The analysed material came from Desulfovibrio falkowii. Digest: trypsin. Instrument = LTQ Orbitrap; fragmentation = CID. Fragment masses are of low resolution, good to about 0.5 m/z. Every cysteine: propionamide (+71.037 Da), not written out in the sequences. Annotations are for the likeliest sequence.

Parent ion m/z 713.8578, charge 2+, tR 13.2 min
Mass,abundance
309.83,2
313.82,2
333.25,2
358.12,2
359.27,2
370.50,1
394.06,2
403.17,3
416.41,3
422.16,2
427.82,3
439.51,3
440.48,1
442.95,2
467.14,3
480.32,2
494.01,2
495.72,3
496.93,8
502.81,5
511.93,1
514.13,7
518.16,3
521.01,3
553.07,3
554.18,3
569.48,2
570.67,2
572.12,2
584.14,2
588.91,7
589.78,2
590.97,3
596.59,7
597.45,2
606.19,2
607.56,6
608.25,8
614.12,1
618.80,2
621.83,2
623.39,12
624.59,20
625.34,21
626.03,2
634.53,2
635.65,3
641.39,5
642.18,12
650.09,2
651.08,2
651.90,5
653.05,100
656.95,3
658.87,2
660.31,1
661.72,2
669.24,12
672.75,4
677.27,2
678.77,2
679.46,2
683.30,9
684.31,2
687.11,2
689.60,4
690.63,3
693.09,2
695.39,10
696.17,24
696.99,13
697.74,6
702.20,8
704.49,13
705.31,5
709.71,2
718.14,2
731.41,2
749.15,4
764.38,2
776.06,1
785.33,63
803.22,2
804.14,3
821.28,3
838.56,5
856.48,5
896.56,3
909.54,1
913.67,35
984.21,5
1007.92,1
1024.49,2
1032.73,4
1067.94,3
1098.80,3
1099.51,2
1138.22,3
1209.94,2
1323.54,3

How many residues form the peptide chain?
14 residues long.

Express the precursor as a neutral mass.
Neutral mass = 2 × (m/z − 1.00728) = 1425.701 Da.

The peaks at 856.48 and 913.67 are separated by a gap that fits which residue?
Gap: 57.19 | Match: glycine (G) | Residue mass: 57.02

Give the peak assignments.
y(3) (403.17) | y(4) (518.16) | y(7) (785.33) | y(8) (856.48) | y(9) (913.67) | b(5) (514.13) | b(7) (642.18) | b(11) (1024.49) | b(6)-H2O (553.07) | b(6)-NH3 (554.18) | b(7)-NH3 (625.34) | b(9)-NH3 (821.28) | p-H2O++ (704.49)

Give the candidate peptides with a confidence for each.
{"LTNNAGAPVADNNR": "almost certain, 99%"}

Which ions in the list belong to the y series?
y3, y4, y7, y8 and y9.

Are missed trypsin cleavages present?
Zero missed sites.

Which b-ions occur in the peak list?
b5, b7 and b11.